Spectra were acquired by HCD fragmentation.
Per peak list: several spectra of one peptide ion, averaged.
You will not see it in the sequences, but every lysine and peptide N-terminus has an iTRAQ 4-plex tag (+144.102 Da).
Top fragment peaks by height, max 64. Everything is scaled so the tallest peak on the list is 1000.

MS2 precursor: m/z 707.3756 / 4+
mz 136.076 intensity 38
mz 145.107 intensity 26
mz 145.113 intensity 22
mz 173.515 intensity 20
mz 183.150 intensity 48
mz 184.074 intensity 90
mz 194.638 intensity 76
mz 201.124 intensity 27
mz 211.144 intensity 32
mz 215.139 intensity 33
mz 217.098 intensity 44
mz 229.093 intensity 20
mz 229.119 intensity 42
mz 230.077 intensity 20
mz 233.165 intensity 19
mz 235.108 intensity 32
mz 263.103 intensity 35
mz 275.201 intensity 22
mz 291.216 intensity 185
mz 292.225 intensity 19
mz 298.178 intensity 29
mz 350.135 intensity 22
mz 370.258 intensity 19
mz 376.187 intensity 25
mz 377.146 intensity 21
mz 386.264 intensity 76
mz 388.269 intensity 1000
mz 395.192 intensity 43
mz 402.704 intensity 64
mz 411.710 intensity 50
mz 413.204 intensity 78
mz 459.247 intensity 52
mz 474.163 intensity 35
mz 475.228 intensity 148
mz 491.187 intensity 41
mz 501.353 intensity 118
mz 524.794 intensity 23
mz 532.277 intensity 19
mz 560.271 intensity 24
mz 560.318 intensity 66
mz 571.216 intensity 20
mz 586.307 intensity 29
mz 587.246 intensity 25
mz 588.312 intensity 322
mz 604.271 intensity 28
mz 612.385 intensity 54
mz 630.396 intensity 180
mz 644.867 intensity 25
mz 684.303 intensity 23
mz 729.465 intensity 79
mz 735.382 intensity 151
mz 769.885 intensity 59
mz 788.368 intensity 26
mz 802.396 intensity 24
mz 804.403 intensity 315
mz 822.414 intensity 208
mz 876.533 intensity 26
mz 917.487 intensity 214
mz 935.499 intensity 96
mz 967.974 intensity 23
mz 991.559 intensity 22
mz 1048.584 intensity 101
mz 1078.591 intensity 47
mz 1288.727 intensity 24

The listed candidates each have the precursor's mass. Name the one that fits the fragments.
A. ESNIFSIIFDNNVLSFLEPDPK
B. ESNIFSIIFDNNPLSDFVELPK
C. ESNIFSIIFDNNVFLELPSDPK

B, that is, ESNIFSIIFDNNPLSDFVELPK. Matches among the b and y ions: 11 for A, 17 for B and 11 for C.

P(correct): 0.99
Identified fragments:
* 291.22 = y1
* 388.27 = y2
* 194.64 = y2 2+
* 501.35 = y3
* 630.40 = y4
* 729.47 = y5
* 876.53 = y6
* 991.56 = y7
* 1078.59 = y8
* 1288.73 = y10
* 644.87 = y10 2+
* 475.23 = b3
* 588.31 = b4
* 735.38 = b5
* 822.41 = b6
* 935.50 = b7
* 1048.58 = b8
* 370.26 = y2-H2O
* 612.39 = y4-H2O
* 804.40 = b6-H2O
* 917.49 = b7-H2O
* 560.32 = a4
* 183.15 = internal PL-CO
* 201.12 = internal SI
* 211.14 = internal PL
* 217.10 = internal FS-H2O
* 229.09 = internal NN
* 229.12 = internal VE
* 230.08 = internal DN
* 235.11 = internal FS
* 263.10 = internal FD
* 298.18 = internal PLS
* 350.14 = internal SDF
* 376.19 = internal IFD
* 377.15 = internal FDN
* 413.20 = internal PLSD
* 491.19 = internal FDNN
* 560.27 = internal PLSDF
* 145.11 = intact tag